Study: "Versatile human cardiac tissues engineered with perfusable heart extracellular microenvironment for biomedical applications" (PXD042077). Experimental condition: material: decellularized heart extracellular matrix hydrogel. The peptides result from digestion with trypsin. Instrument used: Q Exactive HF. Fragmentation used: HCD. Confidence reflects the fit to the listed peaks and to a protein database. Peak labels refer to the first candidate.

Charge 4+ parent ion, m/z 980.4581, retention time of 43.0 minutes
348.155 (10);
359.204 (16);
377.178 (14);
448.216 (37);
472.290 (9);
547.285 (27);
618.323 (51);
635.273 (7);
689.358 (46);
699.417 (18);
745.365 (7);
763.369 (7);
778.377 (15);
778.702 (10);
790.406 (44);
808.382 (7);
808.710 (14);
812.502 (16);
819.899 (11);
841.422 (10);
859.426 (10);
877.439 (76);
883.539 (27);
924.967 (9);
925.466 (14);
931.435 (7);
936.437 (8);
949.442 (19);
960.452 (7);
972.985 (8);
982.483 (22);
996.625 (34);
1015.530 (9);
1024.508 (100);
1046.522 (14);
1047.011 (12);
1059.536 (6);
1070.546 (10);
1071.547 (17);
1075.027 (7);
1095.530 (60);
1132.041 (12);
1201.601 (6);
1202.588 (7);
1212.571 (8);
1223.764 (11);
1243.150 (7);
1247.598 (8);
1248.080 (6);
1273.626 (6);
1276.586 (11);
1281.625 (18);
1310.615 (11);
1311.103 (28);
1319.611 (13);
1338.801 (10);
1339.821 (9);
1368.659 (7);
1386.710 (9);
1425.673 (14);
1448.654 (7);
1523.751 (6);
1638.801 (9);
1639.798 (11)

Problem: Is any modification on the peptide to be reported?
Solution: Yes, list carbamidomethylation on C21.

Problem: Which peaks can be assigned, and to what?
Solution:
377.178 y3
448.216 y4
547.285 y5
618.323 y6
689.358 y7
790.406 y8
877.439 y9
1024.508 y10
1095.530 y11
1281.625 y12
1368.659 y13
1425.673 y14
348.155 b3
635.273 b6
763.369 b7
949.442 b8
1273.626 b11
1386.710 b12
1523.751 b13
1638.801 b14
819.899 b14 2+
924.967 b16 2+
982.483 b17 2+
1046.522 b18 2+
1075.027 b19 2+
1132.041 b20 2+
808.382 b21 3+
1319.611 b24 2+
859.426 y9-H2O
745.365 b7-H2O
931.435 b8-H2O
1310.615 b24-H2O 2+
1311.103 b24-NH3 2+
808.710 b21 3+ isotope
925.466 b16 2+ isotope
1639.798 b14 isotope

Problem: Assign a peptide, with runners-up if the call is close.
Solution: AFEASEKWPNLIHDPLDQGNC(cam)AGSWAFSTAAVASDR
Confidence: 99%